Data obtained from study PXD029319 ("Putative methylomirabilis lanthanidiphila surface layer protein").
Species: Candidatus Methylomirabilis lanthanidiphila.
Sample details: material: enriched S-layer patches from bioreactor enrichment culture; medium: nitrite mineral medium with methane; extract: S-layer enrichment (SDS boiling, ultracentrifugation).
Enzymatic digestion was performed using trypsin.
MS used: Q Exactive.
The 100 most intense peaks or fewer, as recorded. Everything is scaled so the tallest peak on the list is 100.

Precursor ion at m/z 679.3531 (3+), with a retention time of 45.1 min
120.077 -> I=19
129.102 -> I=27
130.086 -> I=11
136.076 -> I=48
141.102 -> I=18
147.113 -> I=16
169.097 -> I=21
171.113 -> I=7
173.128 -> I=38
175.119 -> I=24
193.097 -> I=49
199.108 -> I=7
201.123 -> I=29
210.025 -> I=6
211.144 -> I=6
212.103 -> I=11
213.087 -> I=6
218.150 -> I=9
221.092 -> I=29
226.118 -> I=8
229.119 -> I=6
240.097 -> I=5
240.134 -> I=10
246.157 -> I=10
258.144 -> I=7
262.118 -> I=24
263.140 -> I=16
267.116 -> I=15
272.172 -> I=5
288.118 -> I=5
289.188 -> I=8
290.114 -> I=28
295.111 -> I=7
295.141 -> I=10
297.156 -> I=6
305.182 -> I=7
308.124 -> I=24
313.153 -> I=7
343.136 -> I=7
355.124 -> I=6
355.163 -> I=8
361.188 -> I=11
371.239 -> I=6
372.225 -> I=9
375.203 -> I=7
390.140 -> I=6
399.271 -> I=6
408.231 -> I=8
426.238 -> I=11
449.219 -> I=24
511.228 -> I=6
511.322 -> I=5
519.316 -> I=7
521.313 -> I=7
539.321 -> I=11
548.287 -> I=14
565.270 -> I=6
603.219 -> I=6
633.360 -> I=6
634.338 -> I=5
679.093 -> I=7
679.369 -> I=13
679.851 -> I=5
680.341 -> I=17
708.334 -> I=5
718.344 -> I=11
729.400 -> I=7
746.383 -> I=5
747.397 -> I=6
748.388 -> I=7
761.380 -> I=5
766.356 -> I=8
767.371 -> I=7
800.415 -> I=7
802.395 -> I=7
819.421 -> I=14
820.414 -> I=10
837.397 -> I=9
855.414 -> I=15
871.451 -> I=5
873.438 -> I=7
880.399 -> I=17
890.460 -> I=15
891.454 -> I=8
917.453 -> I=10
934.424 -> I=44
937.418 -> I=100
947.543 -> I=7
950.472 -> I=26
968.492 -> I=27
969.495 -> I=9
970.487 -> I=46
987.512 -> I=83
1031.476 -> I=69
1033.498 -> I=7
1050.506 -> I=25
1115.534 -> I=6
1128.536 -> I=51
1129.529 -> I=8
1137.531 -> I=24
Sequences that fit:
* LPNTLS[-18.0106]GGGGNVPAADNTLGTK	80%
Precursor neutral mass: 2035.037 Da
Labelled peaks: 129.102 = y1-H2O, 130.086 = y1-NH3, 147.113 = y1, 201.123 = y4-NH3++, 211.144 = b2, 240.134 = int LS[-18.0106]G, 295.141 = int PNT-H2O, 297.156 = int LS[-18.0106]GG, 305.182 = y3, 313.153 = int PNT, 355.163 = int PAAD, 408.231 = b4-H2O, 426.238 = b4, 511.322 = a5, 519.316 = y5, 521.313 = b5-H2O, 539.321 = b5, 633.360 = y6, 748.388 = y7, 802.395 = y8-NH3, 819.421 = y8, 873.438 = y9-NH3, 890.460 = y9, 950.472 = b11, 970.487 = y10-NH3, 987.512 = y10